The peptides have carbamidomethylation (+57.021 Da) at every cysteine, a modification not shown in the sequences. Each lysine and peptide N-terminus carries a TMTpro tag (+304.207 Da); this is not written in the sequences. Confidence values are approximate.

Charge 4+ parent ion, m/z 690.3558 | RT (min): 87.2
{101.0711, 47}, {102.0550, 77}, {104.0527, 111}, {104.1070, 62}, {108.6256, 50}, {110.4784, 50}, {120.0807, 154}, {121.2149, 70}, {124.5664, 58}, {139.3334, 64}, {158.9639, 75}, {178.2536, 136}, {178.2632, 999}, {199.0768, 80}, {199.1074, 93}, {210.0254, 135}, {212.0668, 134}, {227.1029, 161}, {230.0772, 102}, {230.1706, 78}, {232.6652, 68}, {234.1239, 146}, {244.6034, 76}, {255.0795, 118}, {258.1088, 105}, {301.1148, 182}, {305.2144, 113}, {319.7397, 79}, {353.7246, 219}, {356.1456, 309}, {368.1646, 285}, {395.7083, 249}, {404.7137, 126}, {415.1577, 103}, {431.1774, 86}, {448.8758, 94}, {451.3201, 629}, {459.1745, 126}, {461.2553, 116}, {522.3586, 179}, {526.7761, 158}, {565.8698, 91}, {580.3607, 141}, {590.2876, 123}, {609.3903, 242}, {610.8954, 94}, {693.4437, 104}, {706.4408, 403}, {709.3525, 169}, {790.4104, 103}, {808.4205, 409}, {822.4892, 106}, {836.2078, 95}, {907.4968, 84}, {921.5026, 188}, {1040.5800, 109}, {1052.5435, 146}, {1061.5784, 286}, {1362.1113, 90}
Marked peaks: 451.3201 (y1), 522.3586 (y2), 609.3903 (y3), 706.4408 (y4), 353.7246 (y4 2+), 1061.5784 (y7), 709.3525 (b4), 808.4205 (b5), 921.5026 (b6), 1052.5435 (b7), 590.2876 (b3-H2O), 790.4104 (b5-H2O), 258.1088 (int(ADA)), 356.1456 (int(PEE)), 102.0550 (imm E), 104.0527 (imm M), 305.2144 (whole tag)
Best match: N[+0.9840]GMTVLMMGSADALPEEPSAK, 85%
Monoisotopic mass: 2757.3884 Da | Precursor mass error: +2.1 ppm | Intensity explained: 41% | Species: Mus musculus | Precursor neutral mass: 2757.394 Da | Order not shown by the fragments: N1-T4, M8-L14, P15-E17

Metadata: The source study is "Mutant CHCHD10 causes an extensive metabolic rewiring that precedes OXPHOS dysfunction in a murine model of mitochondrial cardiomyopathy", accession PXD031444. Organism(s): Mus musculus. Sample conditions: material: heart. Cleavage enzyme: trypsin. Spectra from Orbitrap Fusion Lumos, fragmentation method HCD.